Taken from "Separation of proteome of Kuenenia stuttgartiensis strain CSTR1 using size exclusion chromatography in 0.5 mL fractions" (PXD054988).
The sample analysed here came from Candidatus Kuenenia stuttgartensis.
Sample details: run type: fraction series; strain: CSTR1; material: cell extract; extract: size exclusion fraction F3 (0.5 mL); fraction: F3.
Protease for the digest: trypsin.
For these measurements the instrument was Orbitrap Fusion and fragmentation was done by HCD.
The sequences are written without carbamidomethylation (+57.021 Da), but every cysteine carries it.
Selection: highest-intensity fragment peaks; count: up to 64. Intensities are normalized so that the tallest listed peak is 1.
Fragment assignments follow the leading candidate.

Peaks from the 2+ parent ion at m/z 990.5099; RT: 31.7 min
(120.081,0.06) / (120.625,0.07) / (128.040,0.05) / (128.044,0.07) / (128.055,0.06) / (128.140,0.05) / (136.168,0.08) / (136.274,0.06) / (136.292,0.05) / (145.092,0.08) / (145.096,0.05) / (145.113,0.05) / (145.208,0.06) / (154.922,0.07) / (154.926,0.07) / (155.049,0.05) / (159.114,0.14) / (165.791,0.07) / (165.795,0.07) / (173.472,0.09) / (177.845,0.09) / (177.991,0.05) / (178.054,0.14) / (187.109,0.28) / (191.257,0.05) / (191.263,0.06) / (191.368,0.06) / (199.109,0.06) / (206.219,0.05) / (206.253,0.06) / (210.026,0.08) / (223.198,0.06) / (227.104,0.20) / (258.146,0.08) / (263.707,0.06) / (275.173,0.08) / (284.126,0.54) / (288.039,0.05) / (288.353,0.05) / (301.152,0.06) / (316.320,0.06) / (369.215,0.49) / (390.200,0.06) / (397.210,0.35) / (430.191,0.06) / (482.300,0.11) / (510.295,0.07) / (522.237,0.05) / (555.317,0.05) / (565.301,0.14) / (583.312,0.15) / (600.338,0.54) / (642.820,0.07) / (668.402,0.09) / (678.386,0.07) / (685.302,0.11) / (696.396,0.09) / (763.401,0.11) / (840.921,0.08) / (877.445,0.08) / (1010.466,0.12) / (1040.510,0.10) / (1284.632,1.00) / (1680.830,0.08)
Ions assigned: 275.173 = y2 +QK; 390.200 = y3 +D; 600.338 = y5 +PL; 763.401 = y6 +Y; 877.445 = y7 +N; 1040.510 = y8 +Y; 1284.632 = y10 +PF; 642.820 = y10²⁺; 1680.830 = y14; 840.921 = y14²⁺; 187.109 = b2 +SV; 583.312 = b6; 696.396 = b7 +I; 258.146 = y2-NH3; 565.301 = b6-H2O; 678.386 = b7-H2O; 159.114 = a2; 555.317 = a6; 668.402 = a7; 199.109 = int. PE-CO; 227.104 = int. PE; 284.126 = int. PEG; 397.210 = int. LPEG; 522.237 = int. PFYN; 685.302 = int. PFYNY; 120.081 = F immonium
What it could be:
1) SVLPEGIPFYNYPLDQK | almost certain
Modified residues: none | Mass error: +0.6 ppm | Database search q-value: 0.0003 | From protein: DNA-directed RNA polymerase subunit beta' (rpoC, Q1Q127) | Taxon: Kuenenia stuttgartiensis | Residues the ladder does not order: S1-V2, P4-G6, P8-F9, P13-L14, Q16-K17